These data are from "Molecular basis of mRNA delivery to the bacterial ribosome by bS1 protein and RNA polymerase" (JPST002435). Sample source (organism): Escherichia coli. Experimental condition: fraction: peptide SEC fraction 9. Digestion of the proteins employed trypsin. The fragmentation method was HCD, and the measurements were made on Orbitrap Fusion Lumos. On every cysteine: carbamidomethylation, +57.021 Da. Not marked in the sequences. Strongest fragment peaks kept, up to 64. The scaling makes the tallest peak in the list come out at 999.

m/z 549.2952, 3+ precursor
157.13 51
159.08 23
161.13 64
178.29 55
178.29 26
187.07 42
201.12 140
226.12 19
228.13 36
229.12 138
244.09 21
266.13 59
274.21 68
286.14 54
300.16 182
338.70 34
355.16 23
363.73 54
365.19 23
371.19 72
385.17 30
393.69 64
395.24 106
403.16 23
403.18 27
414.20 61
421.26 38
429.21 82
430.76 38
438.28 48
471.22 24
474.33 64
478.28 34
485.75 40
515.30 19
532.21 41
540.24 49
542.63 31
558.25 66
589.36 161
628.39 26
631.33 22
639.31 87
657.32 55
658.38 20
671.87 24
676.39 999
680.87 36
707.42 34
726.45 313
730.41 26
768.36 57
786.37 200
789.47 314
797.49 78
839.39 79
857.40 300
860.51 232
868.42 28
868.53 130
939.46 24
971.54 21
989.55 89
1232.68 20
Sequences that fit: none found